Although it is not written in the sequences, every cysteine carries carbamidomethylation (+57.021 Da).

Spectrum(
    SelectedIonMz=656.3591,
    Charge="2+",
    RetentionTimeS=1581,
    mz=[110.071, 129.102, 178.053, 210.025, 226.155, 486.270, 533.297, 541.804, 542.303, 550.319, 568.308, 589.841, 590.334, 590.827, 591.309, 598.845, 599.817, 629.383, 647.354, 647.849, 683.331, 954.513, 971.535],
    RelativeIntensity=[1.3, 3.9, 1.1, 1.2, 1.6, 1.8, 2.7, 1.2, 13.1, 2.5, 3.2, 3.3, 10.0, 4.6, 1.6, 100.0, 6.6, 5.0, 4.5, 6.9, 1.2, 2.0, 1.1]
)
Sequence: DPKGGLDNARRL
Confidence: fairly high
Chemical formula: C54H94N20O18; Theoretical neutral mass: 1310.7055 Da; Error: -1.4 ppm; Share of listed intensity explained: 80%; Backbone bonds with an ion: 5 of 11; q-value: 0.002; Protein match: Glutamine synthetase (GLUL, P15104); Location: 289-300; Species: Homo sapiens; Precursor neutral mass: 1310.704 Da; Stretches of unproven order: G4-L6, N8-L12
Peak assignments:
598.845	y11^2+
590.334	y11-NH3^2+
647.849	parent-NH3^2+
629.383	y5
647.354	parent-H2O^2+
589.841	y11-H2O^2+
568.308	b6
550.319	y10^2+
954.513	y9-NH3
486.270	y9^2+
226.155	PK internal
541.804	y10-NH3^2+
683.331	b7
971.535	y9

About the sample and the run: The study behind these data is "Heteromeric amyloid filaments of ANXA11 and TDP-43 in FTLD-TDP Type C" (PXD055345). The sample comes from Homo sapiens. Recorded for this sample: material: prefrontal cortex, sarkosyl-insoluble filament extract; clinical group: FTLD-TDP type C; extract: sarkosyl-insoluble, chymotrypsin digest; fraction: 2. Protein digestion was performed with chymotrypsin. Acquisition: HCD on Q Exactive Plus.